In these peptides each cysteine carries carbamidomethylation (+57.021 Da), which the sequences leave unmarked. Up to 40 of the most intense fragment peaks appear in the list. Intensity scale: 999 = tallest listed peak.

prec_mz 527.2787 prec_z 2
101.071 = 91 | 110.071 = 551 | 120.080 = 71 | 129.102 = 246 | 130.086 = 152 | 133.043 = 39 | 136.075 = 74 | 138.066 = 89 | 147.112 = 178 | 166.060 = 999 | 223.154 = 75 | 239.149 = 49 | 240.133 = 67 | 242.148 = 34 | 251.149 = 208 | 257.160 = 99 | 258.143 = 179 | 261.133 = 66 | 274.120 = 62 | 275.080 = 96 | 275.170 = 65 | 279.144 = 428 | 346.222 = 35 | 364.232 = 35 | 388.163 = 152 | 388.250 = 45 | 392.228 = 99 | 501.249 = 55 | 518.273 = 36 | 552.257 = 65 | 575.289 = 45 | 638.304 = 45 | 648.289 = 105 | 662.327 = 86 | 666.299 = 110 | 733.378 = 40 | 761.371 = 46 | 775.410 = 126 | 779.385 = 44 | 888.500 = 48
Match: [Formyl]-HLLCNLQK 90%
Modified residues: formylation on the N-terminus; Calculated monoisotopic mass: 1052.5437 Da; Precursor error: -0.8 ppm; Intensity explained: 91%; Backbone bonds with an ion: 7 of 7; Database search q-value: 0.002; Protein match: NACHT, LRR and PYD domains-containing protein 3 (Nlrp3, Q8R4B8)
Peak annotations:
- 166.060: b(1)
- 110.071: imm H
- 279.144: b(2)
- 129.102: y(1)-H2O
- 251.149: a(2)
- 258.143: y(2)-NH3
- 147.112: y(1)
- 130.086: y(1)-NH3
- 388.163: int LCN
- 775.410: y(6)
- 666.299: b(5)
- 648.289: b(5)-H2O
- 257.160: y(2)-H2O
- 392.228: b(3)
- 275.080: int CN
- 101.071: imm Q
- 138.066: a(1)
- 662.327: y(5)
- 261.133: b(2)-H2O
- 552.257: b(4)
- 275.170: y(2)
- 274.120: int LC
- 501.249: int LLCN
- 888.500: y(7)
- 761.371: b(6)-H2O
- 638.304: a(5)
- 388.250: y(3)
- 779.385: b(6)
- 133.043: imm C(cam)
- 518.273: p-H2O++
- 364.232: a(3)
- 242.148: int LQ

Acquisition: The sample was taken from Mus musculus. Proteins were proteolysed with trypsin. The spectra come from Q Exactive HF, and fragmentation was by HCD.